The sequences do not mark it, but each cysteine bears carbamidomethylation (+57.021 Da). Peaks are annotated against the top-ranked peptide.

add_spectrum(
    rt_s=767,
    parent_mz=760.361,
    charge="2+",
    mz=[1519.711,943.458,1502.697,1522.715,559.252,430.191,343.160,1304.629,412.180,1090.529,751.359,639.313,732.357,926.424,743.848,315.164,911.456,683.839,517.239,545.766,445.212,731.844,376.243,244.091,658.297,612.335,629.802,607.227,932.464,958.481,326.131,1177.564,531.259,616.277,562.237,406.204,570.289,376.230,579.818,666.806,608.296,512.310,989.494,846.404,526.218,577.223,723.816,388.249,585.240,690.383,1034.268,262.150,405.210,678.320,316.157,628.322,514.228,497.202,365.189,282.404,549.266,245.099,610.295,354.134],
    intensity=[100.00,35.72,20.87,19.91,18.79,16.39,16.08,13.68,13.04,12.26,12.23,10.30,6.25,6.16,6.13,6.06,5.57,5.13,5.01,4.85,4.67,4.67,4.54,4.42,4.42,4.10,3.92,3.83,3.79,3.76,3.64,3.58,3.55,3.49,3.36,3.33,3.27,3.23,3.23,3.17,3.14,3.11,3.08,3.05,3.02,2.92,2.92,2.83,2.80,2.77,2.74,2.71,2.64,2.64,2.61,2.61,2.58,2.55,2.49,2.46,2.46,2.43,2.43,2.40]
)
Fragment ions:
- 244.09: b2
- 262.15: y2
- 315.16: a3
- 326.13: b3-NH3
- 343.16: b3
- 412.18: b4-H2O
- 430.19: b4
- 545.77: y9^2
- 559.25: b5-H2O
- 629.80: y11-H2O^2
- 732.36: y6
- 751.36: p-H2O^2
- 846.40: y7
- 926.42: y8-NH3
- 943.46: y8
- 1090.53: y9
- 1177.56: y10
- 1519.71: p
Ranked matches:
* NEVSFPNNNEISR, probability 99%
Elemental formula: C63H98N20O24 | Calculated monoisotopic mass: 1518.7063 Da | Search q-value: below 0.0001 | Protein: Flippase kinase 1 (FPK1, P53739) | Measured neutral mass: 1518.707 Da | Order not fixed by the main ion series: N1-E2, N8-I11, S12-R13

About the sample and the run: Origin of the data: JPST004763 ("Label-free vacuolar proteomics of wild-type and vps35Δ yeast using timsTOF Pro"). Taxon: Saccharomyces cerevisiae. Vacuoles were isolated from wild-type and vps35 deletion Saccharomyces cerevisiae grown to stationary phase and analysed by label-free proteomics. The aim was to identify retromer cargoes that accumulate in vacuoles when the retromer subunit Vps35 is missing. Recorded for this sample: strain: BY4741; material: isolated vacuoles; genotype: vps35 deletion; time: stationary phase. The protein sample was treated with trypsin for digestion. MS used: timsTOF Pro.